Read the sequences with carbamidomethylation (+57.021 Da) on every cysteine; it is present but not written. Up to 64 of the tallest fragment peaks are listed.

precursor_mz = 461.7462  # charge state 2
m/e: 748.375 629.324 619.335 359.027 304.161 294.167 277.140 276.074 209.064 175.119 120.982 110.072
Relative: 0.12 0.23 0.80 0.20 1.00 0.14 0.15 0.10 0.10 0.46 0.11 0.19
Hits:
#1 HRPLDER - 95%
PTMs: none; Chemical formula: C38H63N15O12; Explained intensity: 86%; Measured neutral mass: 921.478 Da; Order not fixed by the main ion series: H1-R2, P3-D5
Peaks accounted for:
* 110.07 = immonium H
* 175.12 = y1
* 277.14 = b2-NH3
* 294.17 = b2
* 304.16 = y2
* 619.34 = b5
* 629.32 = y5
* 748.38 = b6

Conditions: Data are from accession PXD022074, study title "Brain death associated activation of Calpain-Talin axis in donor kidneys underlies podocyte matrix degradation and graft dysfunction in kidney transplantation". Sample source (organism): Homo sapiens. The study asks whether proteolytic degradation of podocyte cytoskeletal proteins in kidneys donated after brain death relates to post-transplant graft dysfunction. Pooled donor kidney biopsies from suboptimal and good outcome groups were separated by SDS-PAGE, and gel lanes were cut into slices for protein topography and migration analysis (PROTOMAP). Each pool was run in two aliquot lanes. Sample details: run type: fraction series; material: kidney cortex biopsy, pooled; fraction: gel slice 12. Digestion protease: trypsin. The instrument in this experiment was Q Exactive HF.